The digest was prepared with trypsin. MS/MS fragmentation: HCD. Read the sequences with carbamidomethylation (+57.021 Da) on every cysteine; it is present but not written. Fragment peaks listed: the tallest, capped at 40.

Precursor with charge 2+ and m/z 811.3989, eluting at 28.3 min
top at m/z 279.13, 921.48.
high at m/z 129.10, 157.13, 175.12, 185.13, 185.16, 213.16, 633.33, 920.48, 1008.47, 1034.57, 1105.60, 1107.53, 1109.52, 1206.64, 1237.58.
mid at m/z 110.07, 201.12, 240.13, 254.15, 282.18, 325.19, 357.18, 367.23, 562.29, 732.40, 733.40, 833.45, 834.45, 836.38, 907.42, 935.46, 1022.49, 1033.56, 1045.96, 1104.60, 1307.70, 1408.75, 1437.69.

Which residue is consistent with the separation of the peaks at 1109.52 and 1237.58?
The difference is 128.06, which corresponds to glutamine (Q), residue mass 128.06.

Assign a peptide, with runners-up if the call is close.
- AISIQSSEMIATNTR, 90%

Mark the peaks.
a2: 157.13
y1: 175.12
b2: 185.13
b3-H2O: 254.15
b4-H2O: 367.23
y5: 562.29
y8: 935.46
y9: 1022.49
y10: 1109.52
y11: 1237.58
y13: 1437.69